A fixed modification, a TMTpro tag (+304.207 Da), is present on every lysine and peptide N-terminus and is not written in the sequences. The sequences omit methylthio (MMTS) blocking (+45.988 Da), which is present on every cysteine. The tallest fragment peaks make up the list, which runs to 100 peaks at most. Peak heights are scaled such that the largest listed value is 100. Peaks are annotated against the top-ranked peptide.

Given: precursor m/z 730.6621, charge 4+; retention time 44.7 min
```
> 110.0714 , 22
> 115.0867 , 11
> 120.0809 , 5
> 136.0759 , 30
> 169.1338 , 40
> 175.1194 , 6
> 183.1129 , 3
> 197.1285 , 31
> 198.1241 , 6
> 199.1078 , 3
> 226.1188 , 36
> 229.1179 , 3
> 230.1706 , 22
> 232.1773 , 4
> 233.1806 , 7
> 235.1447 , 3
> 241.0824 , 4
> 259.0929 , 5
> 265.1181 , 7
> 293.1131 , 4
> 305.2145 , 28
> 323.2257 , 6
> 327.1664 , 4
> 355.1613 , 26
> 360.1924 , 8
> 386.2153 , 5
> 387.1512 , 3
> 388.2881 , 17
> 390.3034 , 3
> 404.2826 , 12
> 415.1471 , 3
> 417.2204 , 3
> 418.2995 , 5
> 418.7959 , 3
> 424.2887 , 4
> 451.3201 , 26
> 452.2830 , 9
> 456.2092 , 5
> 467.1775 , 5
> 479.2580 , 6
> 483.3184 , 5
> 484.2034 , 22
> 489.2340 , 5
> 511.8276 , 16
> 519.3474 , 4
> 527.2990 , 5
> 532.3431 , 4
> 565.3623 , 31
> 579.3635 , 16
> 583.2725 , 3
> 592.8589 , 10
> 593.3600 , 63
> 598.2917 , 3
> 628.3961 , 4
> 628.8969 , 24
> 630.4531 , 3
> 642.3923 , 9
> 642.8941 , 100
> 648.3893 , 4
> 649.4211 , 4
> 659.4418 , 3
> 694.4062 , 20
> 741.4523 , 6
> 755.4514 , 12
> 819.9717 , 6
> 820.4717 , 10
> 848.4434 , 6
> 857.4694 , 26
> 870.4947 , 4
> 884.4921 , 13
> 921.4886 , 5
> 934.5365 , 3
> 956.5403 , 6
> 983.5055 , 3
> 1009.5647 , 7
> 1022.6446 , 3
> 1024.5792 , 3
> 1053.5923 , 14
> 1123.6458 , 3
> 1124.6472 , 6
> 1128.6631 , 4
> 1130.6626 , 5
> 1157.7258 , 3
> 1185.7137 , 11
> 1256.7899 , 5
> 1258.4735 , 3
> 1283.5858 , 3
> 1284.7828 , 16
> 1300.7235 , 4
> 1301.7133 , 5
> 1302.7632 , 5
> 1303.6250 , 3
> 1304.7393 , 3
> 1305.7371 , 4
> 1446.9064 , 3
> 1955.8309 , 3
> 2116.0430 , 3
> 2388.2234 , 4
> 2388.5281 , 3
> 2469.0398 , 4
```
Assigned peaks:
136.0759  imm(Y)
169.1338  internal VP-CO
197.1285  internal VP
198.1241  internal PQ-CO
226.1188  internal PQ
229.1179  internal EV
241.0824  internal EE-H2O
259.0929  internal EE
265.1181  internal YE-CO
293.1131  internal YE
305.2145  intact tag
355.1613  internal PQE
360.1924  internal YVP
387.1512  internal QEE
404.2826  b1
418.7959  b2 2+
451.3201  y1
483.3184  b3 2+
484.2034  internal PQEE
489.2340  internal PVYE
511.8276  b4 2+
527.2990  y6 2+
565.3623  y2
583.2725  internal PQEEV
593.3600  b5 2+
642.8941  b6 2+
694.4062  y3
755.4514  b8 2+
819.9717  b9 2+
820.4717  b9 2+ iso1
857.4694  y4
884.4921  b10 2+
956.5403  y5
1022.6446  b4
1053.5923  y6
1157.7258  a5
1185.7137  b5
1256.7899  a6
1284.7828  b6
Putative peptide: VKEGYVPQEEVPVYENK
Match probability: 0.99
Modified residues: only the fixed ones | Elemental formula: C115[13C]21H214N24[15N]6O39 | Error: -0.6 ppm | Matched intensity: 65% | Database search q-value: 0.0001 | Protein match: Partner of Y14 and mago (PYM1, Q9BRP8) | Measured neutral mass: 2918.619 Da

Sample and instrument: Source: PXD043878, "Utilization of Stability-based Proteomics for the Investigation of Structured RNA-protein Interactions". The sample analysed here came from Homo sapiens. Recorded for this sample: strain: LNCaP; material: nuclear lysate. Protein digestion was performed with trypsin. Mass spectrometer Orbitrap Exploris 480, fragmentation HCD.